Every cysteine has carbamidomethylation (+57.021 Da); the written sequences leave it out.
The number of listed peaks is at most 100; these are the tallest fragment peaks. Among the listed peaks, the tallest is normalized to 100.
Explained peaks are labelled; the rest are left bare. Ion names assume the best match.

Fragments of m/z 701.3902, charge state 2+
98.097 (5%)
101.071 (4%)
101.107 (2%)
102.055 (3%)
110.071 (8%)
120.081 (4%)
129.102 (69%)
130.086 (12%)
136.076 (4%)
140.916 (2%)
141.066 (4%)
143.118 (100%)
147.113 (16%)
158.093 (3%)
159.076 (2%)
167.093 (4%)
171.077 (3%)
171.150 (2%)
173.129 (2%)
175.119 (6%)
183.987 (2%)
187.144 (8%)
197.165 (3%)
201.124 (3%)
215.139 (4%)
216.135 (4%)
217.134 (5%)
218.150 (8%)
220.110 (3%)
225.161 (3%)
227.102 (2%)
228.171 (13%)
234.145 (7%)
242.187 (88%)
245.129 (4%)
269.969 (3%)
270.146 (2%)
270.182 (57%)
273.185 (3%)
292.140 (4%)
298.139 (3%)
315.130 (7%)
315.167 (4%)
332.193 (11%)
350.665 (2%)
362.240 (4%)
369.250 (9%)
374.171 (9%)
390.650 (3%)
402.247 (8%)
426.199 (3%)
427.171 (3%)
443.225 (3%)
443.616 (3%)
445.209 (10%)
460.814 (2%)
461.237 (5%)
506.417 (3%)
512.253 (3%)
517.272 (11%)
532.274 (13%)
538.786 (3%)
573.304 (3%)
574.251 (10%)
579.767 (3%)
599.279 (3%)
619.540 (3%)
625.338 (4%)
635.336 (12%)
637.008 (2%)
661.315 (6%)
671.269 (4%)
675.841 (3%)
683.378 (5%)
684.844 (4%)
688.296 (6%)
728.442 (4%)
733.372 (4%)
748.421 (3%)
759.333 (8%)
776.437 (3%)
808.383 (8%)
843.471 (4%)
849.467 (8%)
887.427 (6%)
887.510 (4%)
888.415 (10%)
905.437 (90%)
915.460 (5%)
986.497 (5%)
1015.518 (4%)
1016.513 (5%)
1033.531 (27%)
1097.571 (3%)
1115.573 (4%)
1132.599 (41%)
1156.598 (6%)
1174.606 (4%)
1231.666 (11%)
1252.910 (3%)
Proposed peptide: none found
Neutral mass: 1400.766 Da

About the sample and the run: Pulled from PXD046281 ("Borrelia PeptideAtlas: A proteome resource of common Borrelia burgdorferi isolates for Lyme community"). The specimen is from Borreliella burgdorferi. Sample details: run type: fraction series; strain: B31-5A4; extract: total proteome, high pH reversed-phase fractionation; fraction: fraction 1.